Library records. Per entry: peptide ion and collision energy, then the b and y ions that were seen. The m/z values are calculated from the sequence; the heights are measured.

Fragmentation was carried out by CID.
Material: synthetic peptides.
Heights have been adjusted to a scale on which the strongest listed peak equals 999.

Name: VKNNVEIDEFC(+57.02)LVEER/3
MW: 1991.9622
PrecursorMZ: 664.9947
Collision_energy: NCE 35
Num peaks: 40
217.106 20 y3++
228.171 40 b2
266.640 30 y4++
278.166 10 b5++
304.162 130 y2
323.182 50 y5++
342.214 40 b3
399.229 80 b7++
403.197 150 y6++
433.204 619 y3
456.257 120 b4
476.731 130 y7++
521.264 180 b9++
532.273 689 y4
541.253 140 y8++
555.325 250 b5
594.798 340 b10++
598.766 190 y9++
645.357 999 y5
674.814 110 b11++
684.367 180 b6
719.830 230 y11++
731.356 400 b12++
769.364 200 y12++
780.890 470 b13++
797.452 300 b7
805.387 699 y6
826.385 100 y13++
845.411 240 b14++
883.407 110 y14++
909.933 160 b15++
912.479 150 b8
947.454 70 y15++
952.456 230 y7
1041.521 140 b9
1081.498 30 y8
1188.589 90 b10
1196.525 60 y9
1348.620 20 b11
1461.704 20 b12

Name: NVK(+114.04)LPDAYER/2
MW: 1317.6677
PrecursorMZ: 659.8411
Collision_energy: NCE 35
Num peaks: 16
214.119 20 b2
304.162 20 y2
456.257 320 b3
467.225 30 y3
538.262 100 y4
553.285 789 y8++
569.341 330 b4
602.820 270 y9++
653.289 10 y5
750.342 999 y6
781.420 30 b6
852.457 20 b7
863.426 589 y7
1015.521 10 b8
1105.564 160 y8
1144.563 20 b9

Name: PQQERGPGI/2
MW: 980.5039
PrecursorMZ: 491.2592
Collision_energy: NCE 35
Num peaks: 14
226.119 100 b2
286.176 100 y3
343.198 90 y4
354.177 30 b3
378.704 60 y7++
425.712 200 b8++
442.733 30 y8++
483.220 999 b4
499.299 140 y5
628.341 120 y6
639.321 30 b5
696.342 20 b6
756.400 230 y7
884.458 30 y8

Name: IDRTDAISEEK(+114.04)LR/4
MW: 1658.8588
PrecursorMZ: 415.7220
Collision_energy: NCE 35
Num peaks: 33
175.119 40 y1
229.118 10 b2
265.674 40 y3++
288.203 170 y2
292.491 50 y6+++
301.151 50 b5++
330.195 60 y4++
336.669 30 b6++
353.865 20 y8+++
385.219 50 b3
392.207 10 y9+++
393.211 50 b7++
394.717 10 y5++
436.727 10 b8++
438.233 310 y6++
458.228 40 b11+++
477.923 110 y11+++
486.267 20 b4
494.775 90 y7++
495.923 10 b12+++
501.249 80 b9++
516.266 999 y12+++
530.341 160 y3
565.770 40 b10++
587.807 140 y9++
601.294 20 b5
659.383 60 y4
672.331 140 b6
686.839 10 b11++
716.381 10 y11++
785.415 30 b7
788.426 10 y5
875.458 20 y6

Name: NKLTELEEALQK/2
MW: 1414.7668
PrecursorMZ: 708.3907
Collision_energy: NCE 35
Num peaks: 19
243.145 70 b2
275.171 10 y2
457.277 50 b4
459.293 10 y4
480.256 20 y8++
514.767 40 b9++
530.780 40 y9++
571.309 10 b10++
586.320 230 b5
587.322 190 y10++
588.335 20 y5
635.338 20 b11++
651.369 30 y11++
699.404 400 b6
828.446 10 b7
830.462 999 y7
959.504 649 y8
1173.636 200 y10
1269.668 10 b11

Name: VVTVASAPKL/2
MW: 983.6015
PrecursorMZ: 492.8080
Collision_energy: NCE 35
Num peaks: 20
199.144 214 b2
260.197 20 y2
300.192 153 b3
343.216 82 y7++
357.250 265 y3
393.740 153 y8++
399.260 224 b4
427.261 71 b9++
428.287 245 y4
443.274 245 y9++
470.297 571 b5
515.319 296 y5
557.329 112 b6
586.356 398 y6
628.366 102 b7
685.424 224 y7
725.419 51 b8
786.472 999 y8
853.514 51 b9
885.540 20 y9